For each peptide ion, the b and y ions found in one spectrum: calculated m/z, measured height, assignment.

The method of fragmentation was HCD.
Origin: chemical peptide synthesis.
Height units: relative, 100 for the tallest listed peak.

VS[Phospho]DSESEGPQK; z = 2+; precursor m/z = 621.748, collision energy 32
429.246 : 100 = y4+; 645.320 : 85 = y6+; 861.395 : 45 = y8+; 372.224 : 33 = y3+; 976.422 : 33 = y9+; 774.363 : 32 = y7+; 558.288 : 28 = y5+; 147.113 : 25 = y1+
1143.420 : 17 = y10+; 267.074 : 12 = b2+

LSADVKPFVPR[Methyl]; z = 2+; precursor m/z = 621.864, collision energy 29
629.377 : 100 = y5+; 757.472 : 29 = y6+; 387.187 : 23 = b4+; 565.322 : 19 = y10++; 521.806 : 14 = y9++; 486.256 : 11 = b5+; 856.540 : 10 = y7+; 379.240 : 7 = y6++
201.123 : 6 = b2+; 286.187 : 6 = y2+; 428.774 : 6 = y7++; 971.567 : 5 = y8+; 315.192 : 4 = y5++; 1042.604 : 4 = y9+; 189.135 : 3 = y1+; 957.540 : 3 = b9+
385.256 : 2 = y3+; 532.324 : 2 = y4+; 614.351 : 2 = b6+; 272.160 : 1 = b3+

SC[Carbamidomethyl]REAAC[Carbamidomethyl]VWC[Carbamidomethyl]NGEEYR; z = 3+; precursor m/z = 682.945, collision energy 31
927.362 : 100 = y7+; 934.387 : 81 = b8+; 1113.442 : 66 = y8+; 767.332 : 61 = y6+; 835.319 : 51 = b7+; 653.289 : 35 = y5+; 675.288 : 27 = b6+; 338.182 : 21 = y2+
560.737 : 20 = b9++; 1120.466 : 19 = b9+; 175.119 : 16 = y1+; 557.225 : 14 = y8++; 418.163 : 13 = b7++; 404.171 : 12 = b3+; 467.225 : 12 = y3+; 640.752 : 10 = b10++
467.697 : 5 = b8++; 596.267 : 5 = y4+; 1212.510 : 5 = y9+; 464.185 : 4 = y7++; 604.251 : 4 = b5+; 533.214 : 3 = b4+

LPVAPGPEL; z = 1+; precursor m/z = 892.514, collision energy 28
512.271 : 100 = y5+; 583.309 : 20 = y6+; 358.197 : 9 = y3+; 381.250 : 6 = b4+; 415.219 : 4 = y4+; 535.324 : 4 = b6+; 761.419 : 3 = b8+; 779.430 : 3 = y8+
310.213 : 2 = b3+; 478.302 : 2 = b5+; 211.144 : 1 = b2+

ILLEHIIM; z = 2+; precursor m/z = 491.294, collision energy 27
606.361 : 100 = b5+; 227.175 : 81 = b2+; 755.412 : 81 = y6+; 719.445 : 73 = b6+; 150.058 : 58 = y1+; 868.496 : 35 = y7+; 832.529 : 22 = b7+; 360.226 : 18 = b6++
263.142 : 17 = y2+; 513.285 : 17 = y4+; 642.328 : 12 = y5+; 416.768 : 4 = b7++; 434.752 : 4 = y7++; 303.684 : 3 = b5++; 340.259 : 3 = b3+; 378.210 : 2 = y6++
376.226 : 1 = y3+; 469.302 : 1 = b4+

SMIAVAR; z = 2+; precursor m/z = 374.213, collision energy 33
529.346 : 100 = y5+; 416.262 : 78 = y4+; 175.119 : 75 = y1+; 219.080 : 31 = b2+; 345.224 : 17 = y3+; 246.156 : 11 = y2+; 332.164 : 5 = b3+

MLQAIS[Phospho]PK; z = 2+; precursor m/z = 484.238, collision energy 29
244.166 : 100 = y2+; 595.285 : 91 = y5+; 147.113 : 88 = y1+; 245.132 : 67 = b2+; 836.428 : 57 = y7+; 373.190 : 30 = b3+; 411.164 : 28 = y3+; 444.228 : 17 = b4+
418.717 : 16 = y7++

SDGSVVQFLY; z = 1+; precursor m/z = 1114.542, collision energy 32
446.188 : 100 = b5+; 545.257 : 55 = b6+; 820.384 : 55 = b8+; 347.120 : 49 = b4+; 260.088 : 45 = b3+; 673.315 : 30 = b7+; 295.165 : 28 = y2+; 203.066 : 19 = b2+
182.081 : 13 = y1+